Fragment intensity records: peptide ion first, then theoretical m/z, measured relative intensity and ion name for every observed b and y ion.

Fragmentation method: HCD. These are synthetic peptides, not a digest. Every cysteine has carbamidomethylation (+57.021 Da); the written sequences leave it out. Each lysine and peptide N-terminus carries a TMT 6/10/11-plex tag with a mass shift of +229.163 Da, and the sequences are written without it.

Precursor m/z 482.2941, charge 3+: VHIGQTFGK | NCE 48
* Masse 233.652 Int. 130 b(2)++
* Masse 290.194 Int. 20 b(3)++
* Masse 318.705 Int. 40 b(4)++
* Masse 329.239 Int. 950 b(1)
* Masse 376.276 Int. 140 y(1)
* Masse 382.734 Int. 10 b(5)++
* Masse 433.297 Int. 520 y(2)
* Masse 466.298 Int. 1000 b(2)
* Masse 579.382 Int. 50 b(3)
* Masse 580.366 Int. 170 y(3)
* Masse 636.403 Int. 70 b(4)
* Masse 681.413 Int. 50 y(4)
* Masse 866.493 Int. 10 y(6)

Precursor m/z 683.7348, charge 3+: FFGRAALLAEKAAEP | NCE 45
* Masse 116.071 Int. 876 y(1)
* Masse 369.218 Int. 303 b(4)++
* Masse 377.239 Int. 1000 b(1)
* Masse 404.737 Int. 124 b(5)++
* Masse 440.256 Int. 225 b(6)++
* Masse 496.798 Int. 315 b(7)++
* Masse 524.307 Int. 562 b(2)
* Masse 553.340 Int. 337 b(8)++
* Masse 581.328 Int. 214 b(3)
* Masse 588.858 Int. 270 b(9)++
* Masse 653.379 Int. 517 b(10)++
* Masse 744.445 Int. 112 y(5)
* Masse 763.449 Int. 124 y(13)++
* Masse 832.008 Int. 112 b(11)++
* Masse 879.504 Int. 124 b(6)
* Masse 944.525 Int. 180 y(7)
* Masse 992.588 Int. 135 b(7)
* Masse 1305.752 Int. 360 b(10)

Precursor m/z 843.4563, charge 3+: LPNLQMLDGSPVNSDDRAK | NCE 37
* Masse 302.211 Int. 380 y(3)++
* Masse 343.254 Int. 1000 b(1)
* Masse 359.724 Int. 360 y(4)++
* Masse 376.276 Int. 280 y(1)
* Masse 447.313 Int. 220 y(2)
* Masse 460.754 Int. 30 y(6)++
* Masse 554.350 Int. 450 b(3)
* Masse 603.414 Int. 260 y(3)
* Masse 615.836 Int. 260 y(9)++
* Masse 659.352 Int. 50 y(10)++
* Masse 667.434 Int. 200 b(4)
* Masse 687.862 Int. 560 y(11)++
* Masse 718.441 Int. 290 y(4)
* Masse 745.376 Int. 160 y(12)++
* Masse 795.493 Int. 300 b(5)
* Masse 801.918 Int. 100 y(13)++
* Masse 833.468 Int. 40 y(5)
* Masse 867.438 Int. 90 y(14)++
* Masse 920.500 Int. 40 y(6)
* Masse 926.533 Int. 110 b(6)
* Masse 931.467 Int. 30 y(15)++
* Masse 988.009 Int. 50 y(16)++
* Masse 1034.543 Int. 70 y(7)
* Masse 1039.617 Int. 60 b(7)
* Masse 1093.557 Int. 80 y(18)++
* Masse 1133.611 Int. 30 y(8)
* Masse 1154.644 Int. 140 b(8)
* Masse 1211.666 Int. 30 b(9)
* Masse 1230.664 Int. 300 y(9)
* Masse 1298.698 Int. 60 b(10)
* Masse 1317.696 Int. 40 y(10)
* Masse 1374.718 Int. 300 y(11)
* Masse 1489.744 Int. 150 y(12)
* Masse 1602.828 Int. 100 y(13)
* Masse 1733.869 Int. 100 y(14)

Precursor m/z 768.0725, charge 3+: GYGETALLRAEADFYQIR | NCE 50
* Masse 175.119 Int. 1000 y(1)
* Masse 287.192 Int. 400 b(1)
* Masse 288.203 Int. 170 y(2)
* Masse 416.262 Int. 80 y(3)
* Masse 450.255 Int. 320 b(2)
* Masse 507.276 Int. 480 b(3)
* Masse 579.325 Int. 80 y(4)
* Masse 595.840 Int. 70 b(9)++
* Masse 631.359 Int. 10 b(10)++
* Masse 636.319 Int. 940 b(4)
* Masse 691.365 Int. 40 y(11)++
* Masse 695.880 Int. 80 b(11)++
* Masse 726.393 Int. 500 y(5)
* Masse 731.399 Int. 30 b(12)++
* Masse 737.367 Int. 750 b(5)
* Masse 788.912 Int. 310 b(13)++
* Masse 808.404 Int. 670 b(6)
* Masse 862.446 Int. 20 b(14)++
* Masse 898.471 Int. 10 y(15)++
* Masse 912.457 Int. 100 y(7)
* Masse 921.488 Int. 290 b(7)
* Masse 1034.572 Int. 70 b(8)
* Masse 1041.500 Int. 40 y(8)
* Masse 1112.537 Int. 90 y(9)

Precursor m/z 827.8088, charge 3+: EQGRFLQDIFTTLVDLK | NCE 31
* Masse 350.701 Int. 40 b(4)++
* Masse 359.213 Int. 60 b(1)
* Masse 376.276 Int. 260 y(1)
* Masse 424.235 Int. 10 b(5)++
* Masse 480.777 Int. 20 b(6)++
* Masse 487.271 Int. 20 b(2)
* Masse 489.360 Int. 610 y(2)
* Masse 544.806 Int. 50 b(7)++
* Masse 602.320 Int. 1000 b(8)++
* Masse 604.387 Int. 530 y(3)
* Masse 658.862 Int. 250 b(9)++
* Masse 703.455 Int. 550 y(4)
* Masse 732.396 Int. 290 b(10)++
* Masse 782.920 Int. 240 b(11)++
* Masse 833.444 Int. 280 b(12)++
* Masse 889.986 Int. 360 b(13)++
* Masse 917.587 Int. 170 y(6)
* Masse 939.520 Int. 230 b(14)++
* Masse 960.546 Int. 10 b(6)
* Masse 997.033 Int. 450 b(15)++
* Masse 1018.635 Int. 140 y(7)
* Masse 1053.575 Int. 60 b(16)++
* Masse 1062.107 Int. 40 y(16)++
* Masse 1165.703 Int. 100 y(8)
* Masse 1203.632 Int. 40 b(8)
* Masse 1278.787 Int. 160 y(9)
* Masse 1393.814 Int. 10 y(10)
* Masse 1463.784 Int. 30 b(10)

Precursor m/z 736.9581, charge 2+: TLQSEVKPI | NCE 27
* Masse 229.155 Int. 30 y(2)
* Masse 331.218 Int. 90 b(1)
* Masse 444.302 Int. 70 b(2)
* Masse 572.361 Int. 80 b(3)
* Masse 586.413 Int. 80 y(3)
* Masse 622.884 Int. 1000 b(7)++
* Masse 659.393 Int. 40 b(4)
* Masse 671.411 Int. 40 b(8)++
* Masse 685.481 Int. 70 y(4)
* Masse 788.435 Int. 70 b(5)
* Masse 814.524 Int. 30 y(5)
* Masse 887.504 Int. 50 b(6)
* Masse 901.556 Int. 50 y(6)
* Masse 1029.614 Int. 40 y(7)
* Masse 1142.698 Int. 50 y(8)
* Masse 1244.761 Int. 30 b(7)

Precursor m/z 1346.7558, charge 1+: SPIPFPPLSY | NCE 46
* Masse 182.081 Int. 90 y(1)
* Masse 269.113 Int. 170 y(2)
* Masse 317.202 Int. 1000 b(1)
* Masse 382.197 Int. 40 y(3)
* Masse 414.255 Int. 250 b(2)
* Masse 479.250 Int. 110 y(4)
* Masse 527.339 Int. 430 b(3)
* Masse 576.303 Int. 170 y(5)
* Masse 624.392 Int. 20 b(4)

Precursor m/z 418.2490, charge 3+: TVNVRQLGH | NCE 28
* Masse 156.077 Int. 340 y(1)
* Masse 213.098 Int. 60 y(2)
* Masse 326.182 Int. 10 y(3)
* Masse 331.218 Int. 20 b(1)
* Masse 400.253 Int. 90 b(5)++
* Masse 430.286 Int. 40 b(2)
* Masse 461.764 Int. 10 y(8)++
* Masse 464.282 Int. 100 b(6)++
* Masse 520.824 Int. 130 b(7)++
* Masse 544.329 Int. 70 b(3)
* Masse 549.335 Int. 1000 b(8)++
* Masse 610.342 Int. 10 y(5)
* Masse 643.398 Int. 20 b(4)
* Masse 823.453 Int. 10 y(7)

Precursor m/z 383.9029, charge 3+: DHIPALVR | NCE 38
* Masse 175.119 Int. 290 y(1)
* Masse 241.632 Int. 90 b(2)++
* Masse 274.187 Int. 60 y(2)
* Masse 278.184 Int. 100 y(5)++
* Masse 345.197 Int. 1000 b(1)
* Masse 387.271 Int. 180 y(3)
* Masse 458.309 Int. 420 y(4)
* Masse 482.256 Int. 870 b(2)
* Masse 555.361 Int. 540 y(5)
* Masse 595.340 Int. 30 b(3)

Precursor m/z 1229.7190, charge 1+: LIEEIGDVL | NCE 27
* Masse 343.254 Int. 160 b(1)
* Masse 456.338 Int. 250 b(2)
* Masse 585.381 Int. 250 b(3)
* Masse 714.424 Int. 570 b(4)
* Masse 774.388 Int. 10 y(7)
* Masse 827.508 Int. 610 b(5)
* Masse 884.529 Int. 190 b(6)
* Masse 887.472 Int. 10 y(8)
* Masse 999.556 Int. 1000 b(7)
* Masse 1098.624 Int. 720 b(8)

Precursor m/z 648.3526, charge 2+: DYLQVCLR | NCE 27
* Masse 175.119 Int. 820 y(1)
* Masse 288.203 Int. 90 y(2)
* Masse 345.197 Int. 1000 b(1)
* Masse 448.234 Int. 130 y(3)
* Masse 508.260 Int. 280 b(2)
* Masse 547.302 Int. 80 y(4)
* Masse 621.345 Int. 230 b(3)
* Masse 675.361 Int. 200 y(5)
* Masse 749.403 Int. 380 b(4)
* Masse 788.445 Int. 140 y(6)
* Masse 848.472 Int. 480 b(5)
* Masse 951.508 Int. 610 y(7)
* Masse 1008.502 Int. 370 b(6)
* Masse 1121.586 Int. 160 b(7)